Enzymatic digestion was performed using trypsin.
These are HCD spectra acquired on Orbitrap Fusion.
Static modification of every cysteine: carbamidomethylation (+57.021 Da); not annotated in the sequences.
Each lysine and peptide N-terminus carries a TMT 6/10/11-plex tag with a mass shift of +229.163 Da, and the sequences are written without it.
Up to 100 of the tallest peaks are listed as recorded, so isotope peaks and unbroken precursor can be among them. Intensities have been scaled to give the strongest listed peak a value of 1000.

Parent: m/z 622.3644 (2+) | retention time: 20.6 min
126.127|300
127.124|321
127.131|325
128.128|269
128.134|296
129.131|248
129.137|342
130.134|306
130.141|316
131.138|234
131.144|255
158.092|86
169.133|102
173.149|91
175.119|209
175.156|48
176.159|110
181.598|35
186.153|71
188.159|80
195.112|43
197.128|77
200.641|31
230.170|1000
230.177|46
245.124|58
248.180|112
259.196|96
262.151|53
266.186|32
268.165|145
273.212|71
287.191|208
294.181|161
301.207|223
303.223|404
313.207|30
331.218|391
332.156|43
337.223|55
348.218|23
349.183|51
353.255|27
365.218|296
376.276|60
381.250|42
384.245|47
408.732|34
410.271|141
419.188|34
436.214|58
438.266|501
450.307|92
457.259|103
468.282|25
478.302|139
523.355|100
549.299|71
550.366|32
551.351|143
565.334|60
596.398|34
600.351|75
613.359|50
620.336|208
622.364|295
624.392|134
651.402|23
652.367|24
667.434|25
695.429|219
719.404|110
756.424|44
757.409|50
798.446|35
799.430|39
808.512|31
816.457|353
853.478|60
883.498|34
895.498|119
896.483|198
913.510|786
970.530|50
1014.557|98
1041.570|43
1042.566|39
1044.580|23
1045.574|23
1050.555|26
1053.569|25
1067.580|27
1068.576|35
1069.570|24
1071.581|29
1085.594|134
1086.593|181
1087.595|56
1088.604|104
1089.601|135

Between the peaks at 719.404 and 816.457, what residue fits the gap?
Gap: 97.053 | Match: proline (P) | Residue mass: 97.053

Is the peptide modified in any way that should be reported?
No, none to report.

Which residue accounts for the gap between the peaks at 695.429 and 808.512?
The difference is 113.083, which corresponds to leucine or isoleucine (L/I), residue mass 113.084.

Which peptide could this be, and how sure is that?
TPPVALSSSR (very high, 99%)

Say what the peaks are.
- 126.127: reporter ion
- 127.124: reporter ion
- 127.131: reporter ion
- 128.128: reporter ion
- 128.134: reporter ion
- 129.131: reporter ion
- 129.137: reporter ion
- 130.134: reporter ion
- 130.141: reporter ion
- 131.138: reporter ion
- 131.144: reporter ion
- 158.092: y1-NH3
- 175.119: y1
- 230.170: whole tag
- 245.124: y2-NH3
- 262.151: y2
- 268.165: internal-PVA
- 294.181: internal-PPV
- 303.223: a1
- 331.218: b1
- 332.156: y3-NH3
- 349.183: y3
- 365.218: internal-PPVA
- 381.250: internal-PVAL
- 408.732: y8(2+)
- 419.188: y4-NH3
- 436.214: y4
- 457.259: y9(2+)
- 468.282: internal-PVALS
- 478.302: internal-PPVAL
- 549.299: y5
- 565.334: internal-PPVALS
- 596.398: a4
- 613.359: prec-H2O(2+)
- 620.336: y6
- 622.364: prec(2+)
- 624.392: b4
- 667.434: a5
- 695.429: b5
- 719.404: y7
- 798.446: y8-H2O
- 799.430: y8-NH3
- 808.512: b6
- 816.457: y8
- 895.498: y9-H2O
- 896.483: y9-NH3
- 913.510: y9

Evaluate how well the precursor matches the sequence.
Theoretical m/z 622.3640; mass error +0.6 ppm.